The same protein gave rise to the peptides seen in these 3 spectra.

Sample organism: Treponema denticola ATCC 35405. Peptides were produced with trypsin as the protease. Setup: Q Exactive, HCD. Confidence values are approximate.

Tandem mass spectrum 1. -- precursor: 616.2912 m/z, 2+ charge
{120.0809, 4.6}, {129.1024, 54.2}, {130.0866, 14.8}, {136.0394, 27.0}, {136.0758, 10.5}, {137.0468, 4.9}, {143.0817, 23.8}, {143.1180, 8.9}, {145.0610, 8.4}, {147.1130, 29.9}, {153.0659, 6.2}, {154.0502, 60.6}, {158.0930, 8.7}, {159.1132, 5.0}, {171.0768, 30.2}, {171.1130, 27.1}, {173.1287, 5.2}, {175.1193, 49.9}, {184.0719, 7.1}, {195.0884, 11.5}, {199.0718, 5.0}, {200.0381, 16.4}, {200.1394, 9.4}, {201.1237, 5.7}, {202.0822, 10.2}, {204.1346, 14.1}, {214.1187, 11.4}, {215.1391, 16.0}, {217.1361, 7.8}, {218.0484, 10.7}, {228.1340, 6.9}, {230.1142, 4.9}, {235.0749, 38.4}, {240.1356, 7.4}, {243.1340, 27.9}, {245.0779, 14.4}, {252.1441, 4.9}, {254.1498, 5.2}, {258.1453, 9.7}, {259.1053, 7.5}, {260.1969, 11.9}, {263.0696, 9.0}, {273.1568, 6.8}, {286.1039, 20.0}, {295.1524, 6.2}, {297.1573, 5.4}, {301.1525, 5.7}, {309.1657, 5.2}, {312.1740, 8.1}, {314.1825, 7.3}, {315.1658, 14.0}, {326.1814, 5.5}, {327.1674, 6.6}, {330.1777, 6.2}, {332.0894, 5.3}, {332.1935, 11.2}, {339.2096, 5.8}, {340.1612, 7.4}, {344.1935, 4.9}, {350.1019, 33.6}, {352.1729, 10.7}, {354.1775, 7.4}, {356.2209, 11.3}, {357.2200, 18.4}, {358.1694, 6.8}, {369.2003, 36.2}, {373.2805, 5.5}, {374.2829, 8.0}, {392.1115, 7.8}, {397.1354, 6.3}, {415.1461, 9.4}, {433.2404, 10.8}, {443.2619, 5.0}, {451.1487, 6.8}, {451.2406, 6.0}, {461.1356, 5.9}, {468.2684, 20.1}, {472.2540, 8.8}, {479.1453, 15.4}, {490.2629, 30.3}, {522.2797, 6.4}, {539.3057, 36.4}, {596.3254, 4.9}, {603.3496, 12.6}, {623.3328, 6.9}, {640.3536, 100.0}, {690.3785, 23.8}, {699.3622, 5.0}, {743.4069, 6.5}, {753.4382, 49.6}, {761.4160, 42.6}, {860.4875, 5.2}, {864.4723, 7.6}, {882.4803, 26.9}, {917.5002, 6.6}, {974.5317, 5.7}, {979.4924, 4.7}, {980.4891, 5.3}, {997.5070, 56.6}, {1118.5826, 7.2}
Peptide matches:
1. SM[Oxidation]DEITAVGHR - 99%
Peak identities: 158.0930 [y1-NH3], 171.0768 [b2-CH4SO], 175.1193 [y1], 228.1340 [int(AVG)], 235.0749 [b2], 286.1039 [b3-CH4SO], 295.1524 [y2-NH3], 332.0894 [b3-H2O], 350.1019 [b3], 352.1729 [y3-NH3], 369.2003 [y3], 392.1115 [int(M[Oxidation]DE)], 415.1461 [b4-CH4SO], 451.1487 [a4], 451.2406 [y4-NH3], 461.1356 [b4-H2O], 468.2684 [y4], 479.1453 [b4], 522.2797 [y5-NH3], 539.3057 [y5], 623.3328 [y6-NH3], 640.3536 [y6], 753.4382 [y7], 864.4723 [y8-H2O], 882.4803 [y8], 979.4924 [y9-H2O], 980.4891 [y9-NH3], 997.5070 [y9]
Another precursor seems to contribute: LGSGGVASIGTQGK, 2+, precursor 616.34. Ions: 147.1130 [y1], 171.1130 [b2], 204.1346 [y2], 258.1453 [b3], 315.1658 [b4], 332.1935 [y3], 433.2404 [y4], 490.2629 [y5], 603.3496 [y6], 690.3785 [y7], 761.4160 [y8], 860.4875 [y9], 917.5002 [y10], 974.5317 [y11], 1118.5826 [y13]

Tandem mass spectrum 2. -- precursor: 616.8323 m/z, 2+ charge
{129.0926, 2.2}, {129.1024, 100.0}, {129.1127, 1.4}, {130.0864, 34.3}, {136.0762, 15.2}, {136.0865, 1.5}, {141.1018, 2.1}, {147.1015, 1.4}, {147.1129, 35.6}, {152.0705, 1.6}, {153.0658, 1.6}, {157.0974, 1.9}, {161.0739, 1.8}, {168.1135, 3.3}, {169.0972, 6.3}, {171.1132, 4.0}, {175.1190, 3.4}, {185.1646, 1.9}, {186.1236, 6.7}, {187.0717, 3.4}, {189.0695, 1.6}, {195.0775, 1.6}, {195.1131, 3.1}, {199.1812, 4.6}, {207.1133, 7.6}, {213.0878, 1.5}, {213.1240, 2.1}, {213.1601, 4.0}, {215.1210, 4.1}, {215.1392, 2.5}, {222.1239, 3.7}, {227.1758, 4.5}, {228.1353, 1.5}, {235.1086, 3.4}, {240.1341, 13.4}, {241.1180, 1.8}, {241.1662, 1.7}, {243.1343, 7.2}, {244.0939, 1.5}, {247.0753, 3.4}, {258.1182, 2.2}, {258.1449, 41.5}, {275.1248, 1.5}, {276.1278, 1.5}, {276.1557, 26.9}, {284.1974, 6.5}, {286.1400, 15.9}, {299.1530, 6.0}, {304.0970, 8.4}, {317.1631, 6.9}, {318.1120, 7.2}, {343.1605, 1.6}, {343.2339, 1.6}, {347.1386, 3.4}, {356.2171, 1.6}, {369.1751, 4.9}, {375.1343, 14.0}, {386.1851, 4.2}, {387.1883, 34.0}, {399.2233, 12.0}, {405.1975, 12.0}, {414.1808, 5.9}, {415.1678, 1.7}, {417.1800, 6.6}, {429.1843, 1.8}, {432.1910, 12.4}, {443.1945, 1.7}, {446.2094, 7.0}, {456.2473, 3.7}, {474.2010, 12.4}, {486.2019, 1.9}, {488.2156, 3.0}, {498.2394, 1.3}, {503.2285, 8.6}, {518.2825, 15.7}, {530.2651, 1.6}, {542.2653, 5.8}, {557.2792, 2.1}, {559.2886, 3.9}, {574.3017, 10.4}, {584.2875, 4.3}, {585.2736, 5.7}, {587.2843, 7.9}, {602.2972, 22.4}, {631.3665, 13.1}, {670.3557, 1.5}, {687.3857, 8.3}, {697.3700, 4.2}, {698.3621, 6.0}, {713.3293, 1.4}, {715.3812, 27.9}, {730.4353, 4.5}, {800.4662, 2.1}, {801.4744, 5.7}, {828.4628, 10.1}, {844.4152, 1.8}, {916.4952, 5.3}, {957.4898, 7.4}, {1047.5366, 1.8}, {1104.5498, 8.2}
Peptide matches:
1. KGMDAVLIEEK - 99%
Peak identities: 129.1024 [y1-H2O], 130.0864 [y1-NH3], 147.1129 [y1], 161.0739 [int(GM-CO)], 168.1135 [b2-H2O], 169.0972 [b2-NH3], 171.1132 [int(AV)], 185.1646 [int(VL-CO)], 186.1236 [b2], 187.0717 [int(DA)], 189.0695 [int(GM)], 199.1812 [int(LI-CO)], 213.1601 [int(VL)], 215.1392 [int(IE-CO)], 227.1758 [int(LI)], 243.1343 [int(IE)], 247.0753 [int(MD)], 258.1449 [y2-H2O], 276.1557 [y2], 284.1974 [int(AVL)], 286.1400 [int(DAV)], 299.1530 [b3-H2O], 304.0970 [int(GMD)], 317.1631 [b3], 318.1120 [int(MDA)], 356.2171 [int(LIE)], 375.1343 [int(GMDA)], 387.1883 [y3-H2O], 399.2233 [int(DAVL)], 405.1975 [y3], 414.1808 [b4-H2O], 415.1678 [b4-NH3], 417.1800 [int(MDAV)], 432.1910 [b4], 486.2019 [b5-NH3], 503.2285 [b5], 518.2825 [y4], 574.3017 [a6], 584.2875 [b6-H2O], 585.2736 [b6-NH3], 602.2972 [b6], 631.3665 [y5], 687.3857 [a7], 697.3700 [b7-H2O], 715.3812 [b7], 730.4353 [y6], 800.4662 [a8], 801.4744 [y7], 828.4628 [b8], 916.4952 [y8], 1047.5366 [y9]

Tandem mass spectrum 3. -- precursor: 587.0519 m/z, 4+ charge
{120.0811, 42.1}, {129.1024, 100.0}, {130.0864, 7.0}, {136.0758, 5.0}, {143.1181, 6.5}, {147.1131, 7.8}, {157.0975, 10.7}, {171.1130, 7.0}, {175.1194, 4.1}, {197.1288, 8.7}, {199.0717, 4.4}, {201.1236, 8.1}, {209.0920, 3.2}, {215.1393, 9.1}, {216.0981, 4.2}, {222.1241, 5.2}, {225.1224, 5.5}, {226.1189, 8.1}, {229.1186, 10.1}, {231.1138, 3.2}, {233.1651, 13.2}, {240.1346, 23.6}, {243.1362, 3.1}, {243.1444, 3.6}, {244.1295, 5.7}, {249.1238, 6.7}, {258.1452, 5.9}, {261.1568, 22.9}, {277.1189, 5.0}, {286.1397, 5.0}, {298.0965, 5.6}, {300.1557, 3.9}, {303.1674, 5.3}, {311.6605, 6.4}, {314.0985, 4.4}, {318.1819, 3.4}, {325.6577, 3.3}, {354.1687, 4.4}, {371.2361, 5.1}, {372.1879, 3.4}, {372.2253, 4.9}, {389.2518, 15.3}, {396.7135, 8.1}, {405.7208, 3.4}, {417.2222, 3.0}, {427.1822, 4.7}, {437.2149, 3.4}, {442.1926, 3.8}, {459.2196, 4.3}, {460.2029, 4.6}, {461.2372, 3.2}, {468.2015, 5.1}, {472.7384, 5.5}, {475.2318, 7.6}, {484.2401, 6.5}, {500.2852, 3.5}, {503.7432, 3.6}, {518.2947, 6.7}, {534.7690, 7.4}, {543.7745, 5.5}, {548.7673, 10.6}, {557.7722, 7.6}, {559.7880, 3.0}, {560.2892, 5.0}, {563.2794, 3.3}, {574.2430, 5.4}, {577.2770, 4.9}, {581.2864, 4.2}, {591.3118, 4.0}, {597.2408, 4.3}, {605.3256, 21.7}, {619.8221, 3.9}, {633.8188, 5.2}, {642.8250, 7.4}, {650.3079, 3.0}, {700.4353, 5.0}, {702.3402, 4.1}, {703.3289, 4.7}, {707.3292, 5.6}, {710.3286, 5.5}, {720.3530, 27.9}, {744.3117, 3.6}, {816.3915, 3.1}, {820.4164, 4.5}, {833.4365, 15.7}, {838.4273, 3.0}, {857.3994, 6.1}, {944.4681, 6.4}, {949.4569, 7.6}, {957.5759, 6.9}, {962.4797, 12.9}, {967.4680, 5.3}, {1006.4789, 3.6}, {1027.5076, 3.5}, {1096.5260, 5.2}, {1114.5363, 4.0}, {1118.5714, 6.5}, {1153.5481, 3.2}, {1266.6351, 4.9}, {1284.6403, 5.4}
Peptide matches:
1. EKIC[Carbamidomethyl]HGLEFLGVELDSEKNK - 99%
Peak identities: 120.0811 [F immonium], 129.1024 [y1-H2O], 130.0864 [y1-NH3], 143.1181 [int(GL-CO)], 147.1131 [y1], 157.0975 [int(GV)], 171.1130 [int(GL)], 201.1236 [int(VE-CO)], 215.1393 [int(LE-CO)], 225.1224 [int(LE-H2O)], 229.1186 [int(VE)], 240.1346 [b2-H2O], 243.1362 [int(LE)], 243.1444 [y2-H2O], 244.1295 [y2-NH3], 249.1238 [int(EF-CO)], 258.1452 [b2], 261.1568 [y2], 277.1189 [int(EF)], 286.1397 [int(GVE)], 298.0965 [int(C[Carbamidomethyl]H)], 300.1557 [int(GLE)], 303.1674 [y5++], 318.1819 [int(FLG)], 325.6577 [b5-H2O++], 354.1687 [b6-H2O++], 372.1879 [b9+++], 372.2253 [y3-NH3], 389.2518 [y3], 417.2222 [y7++], 437.2149 [int(HGLE)], 459.2196 [int(SEKN)], 460.2029 [int(DSEK)], 468.2015 [int(IC[Carbamidomethyl]HG)], 472.7384 [y8-H2O++], 475.2318 [b8-H2O++], 484.2401 [b8++], 500.2852 [y4-H2O], 518.2947 [y4], 548.7673 [b9-H2O++], 557.7722 [b9++], 559.7880 [y10++], 605.3256 [y5], 633.8188 [b11-H2O++], 642.8250 [b11++], 650.3079 [b5-H2O], 702.3402 [y6-H2O], 703.3289 [y6-NH3], 707.3292 [b6-H2O], 720.3530 [y6], 820.4164 [b7-H2O], 833.4365 [y7], 838.4273 [b7], 944.4681 [y8-H2O], 949.4569 [b8-H2O], 962.4797 [y8], 967.4680 [b8], 1096.5260 [b9-H2O], 1114.5363 [b9], 1118.5714 [y10], 1266.6351 [b11-H2O], 1284.6403 [b11]

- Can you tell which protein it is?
  Acetate kinase (ackA, Q73P66).

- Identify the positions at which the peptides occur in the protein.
  KGMDAVLIEEK (46-56), SMDEITAVGHR (81-91), EKICHGLEFLGVELDSEKNK (341-360).

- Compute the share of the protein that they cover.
  Of 397 residues, they cover 42 (11%).